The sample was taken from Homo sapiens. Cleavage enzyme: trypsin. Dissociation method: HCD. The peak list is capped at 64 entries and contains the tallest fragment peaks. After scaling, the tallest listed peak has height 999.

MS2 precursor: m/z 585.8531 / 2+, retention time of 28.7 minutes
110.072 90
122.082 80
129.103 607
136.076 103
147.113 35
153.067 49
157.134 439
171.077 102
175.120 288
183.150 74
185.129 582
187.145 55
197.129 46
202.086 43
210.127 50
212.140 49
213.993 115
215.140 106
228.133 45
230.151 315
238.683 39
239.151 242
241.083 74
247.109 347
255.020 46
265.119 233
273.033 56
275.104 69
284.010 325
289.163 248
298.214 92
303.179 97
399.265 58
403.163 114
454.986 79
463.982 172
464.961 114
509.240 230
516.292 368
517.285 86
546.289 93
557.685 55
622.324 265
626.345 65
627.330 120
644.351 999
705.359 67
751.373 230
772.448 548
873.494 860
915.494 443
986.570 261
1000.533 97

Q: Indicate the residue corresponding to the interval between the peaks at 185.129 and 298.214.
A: The difference is 113.085, which corresponds to leucine or isoleucine (L/I), residue mass 113.084.

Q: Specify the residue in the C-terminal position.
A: Arginine, written R.

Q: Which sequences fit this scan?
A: ALITKQNVQR
Estimated probability: 0.99

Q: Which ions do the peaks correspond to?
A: 175.12: y(1) +R, 303.18: y(2) +Q, 516.29: y(4) +NV, 644.35: y(5) +Q, 772.45: y(6) +K, 873.49: y(7) +T, 986.57: y(8) +I, 185.13: b(2) +AL, 298.21: b(3) +I, 399.27: b(4) +T, 627.33: y(5)-NH3, 157.13: a(2), 187.15: internal IT-CO, 197.13: internal IT-H2O, 212.14: internal TK-H2O, 215.14: internal IT, 230.15: internal TK

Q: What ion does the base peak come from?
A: m/z 644.351 is due to y(5), that is, the last 5 residues (QNVQR), charge 1+.